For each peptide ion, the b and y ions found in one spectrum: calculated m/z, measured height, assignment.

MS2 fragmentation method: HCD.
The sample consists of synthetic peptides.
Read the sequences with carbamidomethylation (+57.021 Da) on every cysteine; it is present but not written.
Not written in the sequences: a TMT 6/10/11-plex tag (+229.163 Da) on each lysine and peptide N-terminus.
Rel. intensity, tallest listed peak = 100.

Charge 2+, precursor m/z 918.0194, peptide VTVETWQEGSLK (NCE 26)
329.239	100	b1
376.276	97	y1
430.286	39	b2
489.360	24	y2
529.355	49	b3
576.392	11	y3
633.413	53	y4
658.397	54	b4
759.445	36	b5
762.456	32	y5
890.514	44	y6
945.524	15	b6
1073.583	14	b7
1076.594	11	y7
1177.641	14	y8
1202.625	9	b8
1306.684	8	y9

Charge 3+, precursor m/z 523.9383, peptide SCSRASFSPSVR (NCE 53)
175.119	100	y1
229.640	5	y4(2+)
274.187	7	y2
317.202	19	b1
346.690	5	y6(2+)
360.687	9	b4(2+)
361.219	9	y3
396.205	4	b5(2+)
425.725	12	y8(2+)
439.721	12	b6(2+)
458.272	23	y4
477.233	23	b2
513.255	6	b7(2+)
545.304	17	y5
556.771	7	b8(2+)
564.265	11	b3
692.373	7	y6
779.405	8	y7
850.442	9	y8

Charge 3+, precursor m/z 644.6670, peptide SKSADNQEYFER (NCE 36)
175.119	57	y1
226.119	1	y3(2+)
304.162	4	y2
317.202	5	b1
337.734	7	b2(2+)
381.250	8	b3(2+)
416.768	10	b4(2+)
451.230	7	y3
474.282	100	b5(2+)
531.303	20	b6(2+)
595.333	34	b7(2+)
614.293	27	y4
659.854	87	b8(2+)
741.385	40	b9(2+)
743.336	10	y5
808.399	6	y11(2+)
814.920	11	b10(2+)
832.529	1	b4
871.394	9	y6
879.441	31	b11(2+)
947.556	4	b5
985.437	52	y7
1061.599	2	b6
1100.464	9	y8
1171.501	5	y9
1258.533	9	y10
1318.700	2	b8

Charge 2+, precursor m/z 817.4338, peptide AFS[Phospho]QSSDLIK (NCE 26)
301.207	49	b1
376.276	100	y1
448.276	36	b2
489.360	21	y2
602.444	63	y3
717.471	10	y4
804.503	15	y5
891.535	18	y6
1019.593	14	y7
1032.424	9	b7
1145.508	3	b8
1258.592	5	b9

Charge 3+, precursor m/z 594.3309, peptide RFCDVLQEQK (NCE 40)
193.639	3	b1(2+)
347.189	2	b3(2+)
376.276	27	y1
386.271	3	b1
404.702	100	b4(2+)
454.237	15	b5(2+)
504.334	18	y2
510.779	10	b6(2+)
533.340	4	b2
574.808	8	b7(2+)
633.377	21	y3
639.329	4	b8(2+)
693.370	2	b3
703.358	1	b9(2+)
761.435	12	y4
808.397	31	b4
874.520	6	y5
907.466	11	b5
973.588	3	y6
1020.550	7	b6
1148.608	2	b7
1277.651	2	b8

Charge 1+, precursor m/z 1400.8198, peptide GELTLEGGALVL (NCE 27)
287.192	1	b1
416.234	8	b2
529.318	10	b3
630.366	17	b4
743.450	26	b5
872.493	60	b6
929.514	16	b7
986.536	17	b8
1057.573	55	b9
1170.657	82	b10
1269.725	100	b11

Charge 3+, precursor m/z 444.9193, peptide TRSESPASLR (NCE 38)
175.119	94	y1
244.163	24	b2(2+)
272.166	43	y5(2+)
287.679	7	b3(2+)
288.203	4	y2
315.682	5	y6(2+)
331.218	6	b1
352.200	37	b4(2+)
375.235	27	y3
395.716	37	b5(2+)
444.243	8	b6(2+)
446.272	54	y4
479.761	52	b7(2+)
501.770	7	y9(2+)
523.277	95	b8(2+)
543.325	100	y5
579.819	22	b9(2+)
630.357	39	y6
703.394	3	b4
759.400	9	y7
790.426	2	b5
846.432	13	y8
958.516	4	b7
1045.548	7	b8

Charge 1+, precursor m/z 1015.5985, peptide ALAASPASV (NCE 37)
205.118	4	y2
276.155	2	y3
301.207	78	b1
373.208	11	y4
414.291	81	b2
460.240	2	y5
485.328	100	b3
556.366	70	b4
643.398	32	b5
811.488	3	b7
898.520	1	b8

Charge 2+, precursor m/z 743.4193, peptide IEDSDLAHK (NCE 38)
343.254	32	b1
376.276	92	y1
472.297	28	b2
513.335	77	y2
584.372	32	y3
587.324	75	b3
674.356	8	b4
697.456	45	y4
789.383	100	b5
812.483	6	y5
899.515	34	y6
902.467	45	b6
973.504	58	b7
1014.542	12	y7
1110.563	16	b8
1143.584	16	y8

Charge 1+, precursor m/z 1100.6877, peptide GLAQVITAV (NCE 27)
287.192	5	b1
400.276	23	b2
471.313	29	b3
599.371	66	b4
698.440	100	b5
811.524	74	b6
912.572	27	b7
983.609	18	b8

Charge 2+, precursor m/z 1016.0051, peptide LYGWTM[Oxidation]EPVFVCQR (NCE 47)
175.119	56	y1
303.178	18	y2
343.254	100	b1
463.208	11	y3
506.318	40	b2
562.277	5	y4
563.339	40	b3
709.345	9	y5
749.418	19	b4
850.466	17	b5
905.466	36	y7
1034.509	9	y8

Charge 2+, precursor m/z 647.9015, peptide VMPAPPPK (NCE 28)
329.239	48	b1
334.221	11	y4(2+)
376.276	4	y1
418.266	2	y6(2+)
460.279	87	b2
473.328	11	y2
483.786	6	y7(2+)
557.332	4	b3
570.381	18	y3
628.369	44	b4
667.434	100	y4
725.422	2	b5
738.471	6	y5
835.524	39	y6
966.564	12	y7

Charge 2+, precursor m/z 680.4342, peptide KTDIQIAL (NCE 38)
132.102	2	y1
203.139	4	y2
458.797	15	b4(2+)
522.826	100	b5(2+)
557.366	2	y5
579.368	21	b6(2+)
587.428	1	b1
614.887	9	b7(2+)
803.503	4	b3
916.587	2	b4
1044.645	4	b5

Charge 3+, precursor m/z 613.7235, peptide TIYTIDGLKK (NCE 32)
331.218	8	b1
367.270	1	y2(2+)
376.276	6	y1
423.812	2	y3(2+)
444.302	7	b2
452.323	100	y4(2+)
509.837	6	y5(2+)
566.379	4	y6(2+)
607.365	9	b3
616.903	5	y7(2+)
698.434	10	y8(2+)
708.413	6	b4
732.447	7	b9(2+)
733.534	2	y2
754.976	11	y9(2+)
821.497	3	b5
903.639	2	y4
936.524	39	b6
993.545	2	b7
1018.666	2	y5